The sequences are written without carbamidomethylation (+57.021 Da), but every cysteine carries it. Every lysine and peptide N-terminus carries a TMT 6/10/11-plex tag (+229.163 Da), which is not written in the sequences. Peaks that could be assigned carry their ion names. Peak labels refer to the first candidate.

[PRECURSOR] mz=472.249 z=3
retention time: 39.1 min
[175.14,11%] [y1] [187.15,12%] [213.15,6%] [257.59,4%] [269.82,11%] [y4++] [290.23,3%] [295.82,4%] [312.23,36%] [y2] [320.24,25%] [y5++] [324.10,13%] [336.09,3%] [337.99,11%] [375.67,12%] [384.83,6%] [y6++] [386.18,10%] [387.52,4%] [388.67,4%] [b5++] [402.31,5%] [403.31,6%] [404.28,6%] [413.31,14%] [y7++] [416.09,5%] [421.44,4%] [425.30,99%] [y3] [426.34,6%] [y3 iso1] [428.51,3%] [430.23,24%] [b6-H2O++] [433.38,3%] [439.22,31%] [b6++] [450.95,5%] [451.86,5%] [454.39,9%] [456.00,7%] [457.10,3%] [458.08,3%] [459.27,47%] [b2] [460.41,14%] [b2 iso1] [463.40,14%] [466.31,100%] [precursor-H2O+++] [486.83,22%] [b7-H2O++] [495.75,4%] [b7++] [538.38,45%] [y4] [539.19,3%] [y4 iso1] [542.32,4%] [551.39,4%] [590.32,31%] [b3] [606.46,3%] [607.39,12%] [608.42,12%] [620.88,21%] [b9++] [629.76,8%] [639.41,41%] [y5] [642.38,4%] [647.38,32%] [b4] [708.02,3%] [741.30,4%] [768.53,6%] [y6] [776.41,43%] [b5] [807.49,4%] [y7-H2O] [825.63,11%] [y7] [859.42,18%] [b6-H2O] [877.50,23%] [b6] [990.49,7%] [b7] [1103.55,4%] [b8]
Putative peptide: NDMGETLLHR (99%)
Mods: only the fixed ones; Monoisotopic mass: 1413.7237 Da; Cleavages seen: 8 of 9; Source protein: Tonsoku-like protein (TONSL, Q96HA7); Position in protein: 526-535; Taxon: Homo sapiens; Neutral mass: 1413.725 Da; Order taken from the database: N1-D2

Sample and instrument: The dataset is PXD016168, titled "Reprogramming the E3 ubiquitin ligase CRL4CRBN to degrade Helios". Material from Homo sapiens was analysed. Sample details: run type: fraction series; strain: Jurkat; material: cells; health: T-cell acute lymphoblastic leukemia cell line; time: 4 hours; tmt channels: vehicle (DMSO) x3, ALV1 1 µM, ALV2 1 µM; fraction: 17. The digesting enzyme was trypsin. Mass spectrometer: Orbitrap Fusion Lumos. Fragmentation method: CID. Expect fragment mass errors of up to 0.5 m/z.